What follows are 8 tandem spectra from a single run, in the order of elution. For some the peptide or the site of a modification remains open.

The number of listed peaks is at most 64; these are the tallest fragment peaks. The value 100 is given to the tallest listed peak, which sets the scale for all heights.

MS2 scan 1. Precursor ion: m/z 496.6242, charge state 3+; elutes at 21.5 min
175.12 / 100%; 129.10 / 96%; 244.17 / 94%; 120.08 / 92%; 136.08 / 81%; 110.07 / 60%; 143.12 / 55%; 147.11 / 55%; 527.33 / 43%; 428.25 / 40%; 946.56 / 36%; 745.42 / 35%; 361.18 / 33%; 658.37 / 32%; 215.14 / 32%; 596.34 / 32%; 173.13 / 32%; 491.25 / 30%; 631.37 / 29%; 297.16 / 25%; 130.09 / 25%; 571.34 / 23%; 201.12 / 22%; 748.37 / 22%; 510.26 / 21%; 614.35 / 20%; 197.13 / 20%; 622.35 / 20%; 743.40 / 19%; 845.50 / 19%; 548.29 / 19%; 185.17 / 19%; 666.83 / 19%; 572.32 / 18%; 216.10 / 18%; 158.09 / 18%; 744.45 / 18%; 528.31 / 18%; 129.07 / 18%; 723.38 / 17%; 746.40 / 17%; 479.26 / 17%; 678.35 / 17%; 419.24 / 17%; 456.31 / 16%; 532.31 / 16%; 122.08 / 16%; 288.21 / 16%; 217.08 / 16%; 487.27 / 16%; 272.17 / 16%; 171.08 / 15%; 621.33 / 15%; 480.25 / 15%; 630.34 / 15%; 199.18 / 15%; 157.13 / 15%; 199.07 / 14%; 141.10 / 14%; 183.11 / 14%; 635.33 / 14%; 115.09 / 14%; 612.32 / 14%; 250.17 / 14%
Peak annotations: y1-H2O+ = 129.10, y1+ = 147.11, y8+ = 946.56, y5+ = 631.37, y1-NH3+ = 130.09, y5-NH3+ = 614.35, y11-NH3++ = 622.35, y7+ = 845.50, y6+ = 744.45, b2+ = 129.07, y4+ = 532.31
Matches: {"AGVNTVTTLVENK(+14.02)K": 0.30, "AGVNTVTTLVE(+14.02)NKK": 0.10, "anything else": 0.60}
Positional isomers that this scan does not fully resolve.

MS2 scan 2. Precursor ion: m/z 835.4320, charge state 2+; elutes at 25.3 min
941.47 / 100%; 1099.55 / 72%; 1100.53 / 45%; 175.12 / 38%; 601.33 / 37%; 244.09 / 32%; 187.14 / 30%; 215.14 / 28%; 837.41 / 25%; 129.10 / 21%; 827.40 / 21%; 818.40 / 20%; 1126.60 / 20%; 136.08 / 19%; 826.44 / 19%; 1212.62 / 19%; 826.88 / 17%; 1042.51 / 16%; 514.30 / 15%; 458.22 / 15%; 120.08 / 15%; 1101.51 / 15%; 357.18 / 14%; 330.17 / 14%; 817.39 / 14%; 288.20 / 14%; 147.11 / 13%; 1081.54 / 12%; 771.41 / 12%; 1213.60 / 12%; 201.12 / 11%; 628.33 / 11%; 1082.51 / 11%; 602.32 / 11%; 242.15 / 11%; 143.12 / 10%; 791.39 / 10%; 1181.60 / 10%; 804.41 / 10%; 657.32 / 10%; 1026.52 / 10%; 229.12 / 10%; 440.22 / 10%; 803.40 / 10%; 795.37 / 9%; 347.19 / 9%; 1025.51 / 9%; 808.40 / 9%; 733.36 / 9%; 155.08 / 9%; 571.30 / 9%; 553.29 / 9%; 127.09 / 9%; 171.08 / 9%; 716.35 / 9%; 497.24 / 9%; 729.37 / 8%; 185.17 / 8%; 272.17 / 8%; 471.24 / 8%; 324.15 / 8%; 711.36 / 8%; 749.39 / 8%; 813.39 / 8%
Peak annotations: y8+ = 941.47, y10+ = 1099.55, y1+ = 175.12, y5+ = 601.33, internal N(+0.98)Q = 244.09, a2+ = 187.14, b2+ = 215.14, y7-NH3+ = 827.40, b8+ = 826.44, y11+ = 1212.62, y9+ = 1042.51, y4+ = 514.30, b4+ = 458.22, internal LN(+0.98)Q = 357.18, b3+ = 330.17, y2+ = 288.20, y10-H2O+ = 1081.54, internal LN(+0.98)-CO = 201.12, b6+ = 628.33, y10-NH3+ = 1082.51, internal QL = 242.15, y9-NH3+ isotope = 1026.52, internal LN(+0.98) = 229.12, b4-H2O+ = 440.22, y9-NH3+ = 1025.51, b5+ = 571.30, b5-H2O+ = 553.29, y6+ = 716.35, b7+ = 729.37, y8++ = 471.24, b7-H2O+ = 711.36
Matches: {"TLN(+0.98)QLGTPQDSPELR": 0.98}

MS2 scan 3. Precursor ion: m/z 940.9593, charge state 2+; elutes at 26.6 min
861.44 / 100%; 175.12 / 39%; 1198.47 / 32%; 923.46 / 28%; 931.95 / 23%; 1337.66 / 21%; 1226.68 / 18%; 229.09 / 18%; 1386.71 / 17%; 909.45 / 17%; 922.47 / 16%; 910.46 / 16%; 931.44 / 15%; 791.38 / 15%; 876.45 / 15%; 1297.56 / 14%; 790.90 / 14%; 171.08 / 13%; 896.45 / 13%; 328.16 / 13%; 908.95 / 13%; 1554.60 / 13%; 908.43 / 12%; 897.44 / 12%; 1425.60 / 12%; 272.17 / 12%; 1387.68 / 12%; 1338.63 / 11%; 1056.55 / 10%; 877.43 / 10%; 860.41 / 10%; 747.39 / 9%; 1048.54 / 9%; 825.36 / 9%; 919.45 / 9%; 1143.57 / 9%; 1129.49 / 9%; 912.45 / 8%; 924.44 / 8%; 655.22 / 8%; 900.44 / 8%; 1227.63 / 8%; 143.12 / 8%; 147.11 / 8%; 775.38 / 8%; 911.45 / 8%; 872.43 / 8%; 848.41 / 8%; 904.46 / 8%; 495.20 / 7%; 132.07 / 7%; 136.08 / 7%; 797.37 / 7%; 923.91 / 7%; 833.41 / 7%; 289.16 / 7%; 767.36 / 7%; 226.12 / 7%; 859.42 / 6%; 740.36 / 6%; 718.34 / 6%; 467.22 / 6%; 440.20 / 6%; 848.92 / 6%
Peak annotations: y1+ = 175.12, p-H2O++ = 931.95, y12+ = 1226.68, y13+ = 1386.71, y14++ = 790.90, y2+ = 272.17, y10+ = 1056.55, y16++ = 912.45, b5+ = 655.22, y15++ = 848.41, b4+ = 495.20
Matches: {"GQDH(+57.02)C(+57.02)GIESEVVAGIPR": 0.40, "anything else": 0.60}

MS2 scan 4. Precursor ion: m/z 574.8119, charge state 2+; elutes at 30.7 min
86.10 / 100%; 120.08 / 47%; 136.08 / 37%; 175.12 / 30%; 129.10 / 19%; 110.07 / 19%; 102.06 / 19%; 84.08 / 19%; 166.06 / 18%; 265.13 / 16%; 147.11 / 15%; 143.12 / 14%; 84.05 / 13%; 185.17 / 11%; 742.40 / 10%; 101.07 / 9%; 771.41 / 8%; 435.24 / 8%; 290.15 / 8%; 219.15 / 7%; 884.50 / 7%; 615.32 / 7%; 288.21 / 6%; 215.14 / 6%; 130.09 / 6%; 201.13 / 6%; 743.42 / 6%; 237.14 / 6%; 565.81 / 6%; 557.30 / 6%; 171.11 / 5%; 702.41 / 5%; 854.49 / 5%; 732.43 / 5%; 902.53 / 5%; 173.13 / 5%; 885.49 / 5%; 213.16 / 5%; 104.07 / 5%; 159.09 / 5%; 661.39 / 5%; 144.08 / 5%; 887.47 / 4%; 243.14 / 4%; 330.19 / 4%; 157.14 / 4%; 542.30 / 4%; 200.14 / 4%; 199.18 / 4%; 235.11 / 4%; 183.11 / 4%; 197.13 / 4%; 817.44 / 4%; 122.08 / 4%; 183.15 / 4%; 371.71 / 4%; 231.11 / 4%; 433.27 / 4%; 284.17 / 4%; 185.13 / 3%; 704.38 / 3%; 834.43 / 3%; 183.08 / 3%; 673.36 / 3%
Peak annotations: imm(L/I) = 86.10, y1+ = 175.12, imm(H) = 110.07, b1+ = 166.06, b2+ = 265.13, y7+ = 771.41, b4+ = 435.24, y2+ = 290.15, y8+ = 884.50, y5+ = 615.32, a2+ = 237.14, p-H2O++ = 565.81
Matches: {"(+27.99)-HVLGVPLDDR": 0.85, "anything else": 0.15}

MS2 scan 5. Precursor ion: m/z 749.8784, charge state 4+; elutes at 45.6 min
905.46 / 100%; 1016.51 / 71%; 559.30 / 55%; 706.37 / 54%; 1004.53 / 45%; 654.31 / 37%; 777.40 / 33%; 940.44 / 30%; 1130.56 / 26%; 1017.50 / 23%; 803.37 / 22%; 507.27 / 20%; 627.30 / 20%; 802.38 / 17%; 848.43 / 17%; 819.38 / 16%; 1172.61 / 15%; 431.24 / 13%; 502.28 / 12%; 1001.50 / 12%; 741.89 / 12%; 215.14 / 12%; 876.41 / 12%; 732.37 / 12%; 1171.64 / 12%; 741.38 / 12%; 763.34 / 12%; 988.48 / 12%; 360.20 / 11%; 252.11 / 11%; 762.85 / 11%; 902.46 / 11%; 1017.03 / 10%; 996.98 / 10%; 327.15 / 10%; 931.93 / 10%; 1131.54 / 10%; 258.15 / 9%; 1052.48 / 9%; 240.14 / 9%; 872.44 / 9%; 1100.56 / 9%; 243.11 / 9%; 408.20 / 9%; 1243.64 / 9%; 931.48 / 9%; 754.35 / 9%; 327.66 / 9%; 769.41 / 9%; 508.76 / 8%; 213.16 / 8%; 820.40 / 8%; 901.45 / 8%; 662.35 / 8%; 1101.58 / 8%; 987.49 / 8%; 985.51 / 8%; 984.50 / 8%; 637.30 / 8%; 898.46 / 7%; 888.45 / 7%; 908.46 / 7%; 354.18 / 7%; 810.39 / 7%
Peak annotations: y10+ = 905.46, y6+ = 559.30, y7+ = 706.37, y11+ = 1004.53, b6+ = 654.31, y8+ = 777.40, b17++ = 940.44, b5+ = 507.27, b17+++ = 627.30, y9+ = 848.43, b15++ = 819.38, y4+ = 431.24, y5+ = 502.28, internal TL = 215.14, b16++ = 876.41, y3+ = 360.20, b2+ = 252.11, b14++ = 762.85, b18++ = 996.98, b17-NH3++ = 931.93, internal KE = 258.15, internal KE-H2O = 240.14, b4+ = 408.20, b6++ = 327.66, internal LV = 213.16, b15-H2O++ = 810.39
Matches: {"NHGVVM(+15.99)PDANKEN(+0.98)TLNQLVGAAFGAAGQR": 0.45, "NHGVVM(+15.99)PDAN(+0.98)KENTLNQLVGAAFGAAGQR": 0.45}
Positional isomers that this scan does not fully resolve.

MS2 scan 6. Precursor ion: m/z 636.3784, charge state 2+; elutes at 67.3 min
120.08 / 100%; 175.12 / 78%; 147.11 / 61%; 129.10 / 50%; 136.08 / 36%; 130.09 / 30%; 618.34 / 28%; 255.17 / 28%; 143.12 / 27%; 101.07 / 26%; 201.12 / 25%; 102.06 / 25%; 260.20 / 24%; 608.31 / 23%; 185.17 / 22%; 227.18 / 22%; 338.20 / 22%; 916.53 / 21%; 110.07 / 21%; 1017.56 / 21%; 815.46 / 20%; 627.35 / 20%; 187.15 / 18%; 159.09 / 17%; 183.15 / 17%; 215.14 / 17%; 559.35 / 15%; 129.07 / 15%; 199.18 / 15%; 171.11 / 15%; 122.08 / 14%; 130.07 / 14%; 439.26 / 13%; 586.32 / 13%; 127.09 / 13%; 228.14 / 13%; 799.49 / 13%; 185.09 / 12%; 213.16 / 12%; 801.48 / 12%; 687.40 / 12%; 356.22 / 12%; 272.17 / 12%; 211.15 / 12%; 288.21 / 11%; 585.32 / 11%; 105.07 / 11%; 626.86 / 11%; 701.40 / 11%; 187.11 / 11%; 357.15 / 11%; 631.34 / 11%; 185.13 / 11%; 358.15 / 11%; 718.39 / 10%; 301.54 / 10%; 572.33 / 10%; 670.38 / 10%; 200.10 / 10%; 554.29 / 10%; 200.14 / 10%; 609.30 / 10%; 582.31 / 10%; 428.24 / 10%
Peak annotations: y1+ = 147.11, y1-H2O+ = 129.10, y1-NH3+ = 130.09, b2+ = 255.17, imm(Q) = 101.07, y2+ = 260.20, a2+ = 227.18, y7+ = 916.53, y8+ = 1017.56, y6+ = 815.46, imm(W) = 159.09, b4-H2O+ = 439.26, b3+ = 356.22, b5+ = 585.32
Matches: {"(+27.99)-LITTQQWLIK": 0.85, "anything else": 0.15}

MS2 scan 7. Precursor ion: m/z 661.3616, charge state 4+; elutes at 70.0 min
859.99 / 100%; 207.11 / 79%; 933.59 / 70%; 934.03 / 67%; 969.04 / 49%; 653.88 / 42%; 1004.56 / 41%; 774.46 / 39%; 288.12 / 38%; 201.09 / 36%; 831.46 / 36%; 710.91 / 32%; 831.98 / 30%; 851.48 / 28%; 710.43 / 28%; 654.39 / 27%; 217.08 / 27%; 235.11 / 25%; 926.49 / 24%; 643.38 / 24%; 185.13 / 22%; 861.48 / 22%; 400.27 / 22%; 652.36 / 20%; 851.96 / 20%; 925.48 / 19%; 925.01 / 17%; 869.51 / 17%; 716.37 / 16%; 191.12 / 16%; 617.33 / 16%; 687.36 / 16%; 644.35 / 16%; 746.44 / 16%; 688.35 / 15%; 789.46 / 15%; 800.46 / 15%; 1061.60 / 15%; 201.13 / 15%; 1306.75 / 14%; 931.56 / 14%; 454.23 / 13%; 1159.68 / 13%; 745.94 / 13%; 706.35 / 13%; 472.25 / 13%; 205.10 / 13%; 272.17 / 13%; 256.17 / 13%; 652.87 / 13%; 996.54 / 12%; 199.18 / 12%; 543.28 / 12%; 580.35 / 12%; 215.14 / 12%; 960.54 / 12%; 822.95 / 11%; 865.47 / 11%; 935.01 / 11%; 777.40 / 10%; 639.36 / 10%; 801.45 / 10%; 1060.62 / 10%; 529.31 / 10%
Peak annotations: y15++ = 859.99, a2+ = 207.11, y17++ = 969.04, y10++ = 653.88, y18++ = 1004.56, y13++ = 774.46, internal SEA = 288.12, internal EA = 201.09, y14++ = 831.46, y15-NH3++ = 851.48, y11++ = 710.43, internal SE = 217.08, b2+ = 235.11, internal AL = 185.13, y3+ = 400.27, y16-NH3++ = 925.01, y12++ isotope = 746.44, y6+ = 789.46, y10+ = 1306.75, y7+ = 931.56, y9+ = 1159.68, y12++ = 745.94, b7+ = 706.35, internal FG = 205.10, y2+ = 272.17, internal ALA = 256.17, y9++ = 580.35, y17-NH3++ = 960.54, y14-NH3++ = 822.95, y8+ = 1060.62, y4+ = 529.31
Matches: {"AYSEALAAFGNGALFVEK(+14.02)FIEKPR": 0.80, "AYSEALAAFGNGALFVE(+14.02)KFIEKPR": 0.10}
Positional isomers that this scan does not fully resolve.

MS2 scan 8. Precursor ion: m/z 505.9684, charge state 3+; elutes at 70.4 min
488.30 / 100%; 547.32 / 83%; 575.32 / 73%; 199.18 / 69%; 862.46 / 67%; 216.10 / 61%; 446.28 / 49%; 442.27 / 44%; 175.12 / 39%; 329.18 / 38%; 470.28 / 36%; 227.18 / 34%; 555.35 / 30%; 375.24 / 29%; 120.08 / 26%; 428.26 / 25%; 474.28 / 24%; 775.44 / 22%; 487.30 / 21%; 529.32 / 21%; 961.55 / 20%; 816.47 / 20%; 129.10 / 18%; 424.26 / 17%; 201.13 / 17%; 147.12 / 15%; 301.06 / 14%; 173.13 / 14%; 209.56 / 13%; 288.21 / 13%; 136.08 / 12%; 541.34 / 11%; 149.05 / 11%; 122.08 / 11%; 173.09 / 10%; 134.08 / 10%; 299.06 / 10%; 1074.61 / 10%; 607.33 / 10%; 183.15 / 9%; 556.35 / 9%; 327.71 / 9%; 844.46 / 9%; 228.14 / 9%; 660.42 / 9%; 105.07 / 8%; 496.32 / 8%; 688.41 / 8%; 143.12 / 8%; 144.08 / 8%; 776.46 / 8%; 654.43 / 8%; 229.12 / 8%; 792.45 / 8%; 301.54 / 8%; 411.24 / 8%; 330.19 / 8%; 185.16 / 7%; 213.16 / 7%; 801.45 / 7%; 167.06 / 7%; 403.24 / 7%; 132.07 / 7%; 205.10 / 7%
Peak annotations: y5+ = 547.32, a2+ = 199.18, y8+ = 862.46, internal SQ = 216.10, y4+ = 446.28, b4+ = 442.27, y1+ = 175.12, b2+ = 227.18, b5+ = 555.35, y3+ = 375.24, y4-H2O+ = 428.26, y7+ = 775.44, y5-H2O+ = 529.32, y9+ = 961.55, b4-H2O+ = 424.26, internal IS = 201.13, internal IS-CO = 173.13, y2+ = 288.21, internal TA = 173.09, y10+ = 1074.61, y8-H2O+ = 844.46, y6+ = 660.42, b6+ = 654.43, internal S(+27.99)I = 229.12, internal IV-CO = 185.16, internal IV = 213.16
Matches: {"LISQIVSS(+27.99)ITASLR": 0.50, "LISQIVSSIT(+27.99)ASLR": 0.35, "anything else": 0.15}
Positional isomers that this scan does not fully resolve.

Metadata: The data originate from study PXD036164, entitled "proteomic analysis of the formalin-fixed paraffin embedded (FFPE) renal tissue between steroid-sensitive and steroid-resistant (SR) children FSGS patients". The sample was obtained from Homo sapiens. Sample conditions: material: kidney biopsy, formalin-fixed paraffin-embedded; clinical group: focal segmental glomerulosclerosis (children). The digestion used trypsin. Instrument = Q Exactive HF; fragmentation = HCD.